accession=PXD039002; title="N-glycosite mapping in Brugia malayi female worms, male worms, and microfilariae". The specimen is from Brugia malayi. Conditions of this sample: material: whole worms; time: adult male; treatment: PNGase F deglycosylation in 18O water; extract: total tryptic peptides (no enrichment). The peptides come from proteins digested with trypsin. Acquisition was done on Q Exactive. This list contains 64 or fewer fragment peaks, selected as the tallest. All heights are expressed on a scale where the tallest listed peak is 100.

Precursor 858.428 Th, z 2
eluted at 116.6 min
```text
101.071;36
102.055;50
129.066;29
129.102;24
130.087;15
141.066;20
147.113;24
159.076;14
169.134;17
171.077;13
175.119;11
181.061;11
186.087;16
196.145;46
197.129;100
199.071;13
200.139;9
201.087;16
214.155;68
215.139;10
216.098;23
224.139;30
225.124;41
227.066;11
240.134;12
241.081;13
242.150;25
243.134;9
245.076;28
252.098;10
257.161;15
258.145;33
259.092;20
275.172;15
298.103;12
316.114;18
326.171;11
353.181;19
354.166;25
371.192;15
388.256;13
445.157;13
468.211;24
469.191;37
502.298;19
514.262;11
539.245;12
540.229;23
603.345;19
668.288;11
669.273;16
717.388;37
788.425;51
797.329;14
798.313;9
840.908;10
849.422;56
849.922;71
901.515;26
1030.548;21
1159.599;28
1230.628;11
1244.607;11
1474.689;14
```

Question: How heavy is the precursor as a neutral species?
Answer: Computed: 1714.841 Da. Method: (m/z − 1.00728) × 2.

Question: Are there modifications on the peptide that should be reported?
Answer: No.

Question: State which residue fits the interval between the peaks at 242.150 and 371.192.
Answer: The spacing of 129.042 matches glutamate (E), whose residue mass is 129.043.

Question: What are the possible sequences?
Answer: QLEDAEELANTNLQK
ID confidence: 99%
Runners-up: -

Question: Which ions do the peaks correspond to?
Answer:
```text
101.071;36 [a_1]
102.055;50 [imm E]
129.066;29 [?]
129.102;24 [y_1-H2O]
130.087;15 [y_1-NH3]
141.066;20 [?]
147.113;24 [y_1]
159.076;14 [?]
169.134;17 [?]
171.077;13 [?]
175.119;11 [?]
181.061;11 [?]
186.087;16 [internal AN]
196.145;46 [?]
197.129;100 [?]
199.071;13 [?]
200.139;9 [?]
201.087;16 [internal AE]
214.155;68 [a_2]
215.139;10 [internal LE-CO]
216.098;23 [internal NT]
224.139;30 [b_2-H2O]
225.124;41 [b_2-NH3]
227.066;11 [internal ED-H2O]
240.134;12 [?]
241.081;13 [internal EE-H2O]
242.150;25 [b_2]
243.134;9 [internal LE]
245.076;28 [internal ED]
252.098;10 [?]
257.161;15 [y_2-H2O]
258.145;33 [y_2-NH3]
259.092;20 [internal EE]
275.172;15 [y_2]
298.103;12 [internal EDA-H2O]
316.114;18 [internal EDA]
326.171;11 [?]
353.181;19 [b_3-H2O]
354.166;25 [b_3-NH3]
371.192;15 [b_3]
388.256;13 [y_3]
445.157;13 [internal EDAE]
468.211;24 [b_4-H2O]
469.191;37 [b_4-NH3]
502.298;19 [y_4]
514.262;11 [?]
539.245;12 [b_5-H2O]
540.229;23 [b_5-NH3]
603.345;19 [y_5]
668.288;11 [b_6-H2O]
669.273;16 [b_6-NH3]
717.388;37 [y_6]
788.425;51 [y_7]
797.329;14 [b_7-H2O]
798.313;9 [b_7-NH3]
840.908;10 [?]
849.422;56 [precursor-H2O(2+)]
849.922;71 [precursor-NH3(2+)]
901.515;26 [y_8]
1030.548;21 [y_9]
1159.599;28 [y_10]
1230.628;11 [y_11]
1244.607;11 [?]
1474.689;14 [y_13]
```

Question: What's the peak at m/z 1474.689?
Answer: Peak at m/z 1474.689, assigned y_13: the last 13 residues (EDAEELANTNLQK), charge 1+.

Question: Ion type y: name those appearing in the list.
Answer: y1, y2, y3, y4, y5, y6, y7, y8, y9, y10, y11 and y13.

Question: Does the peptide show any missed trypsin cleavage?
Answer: No missed sites.

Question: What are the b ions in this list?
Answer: b2 and b3.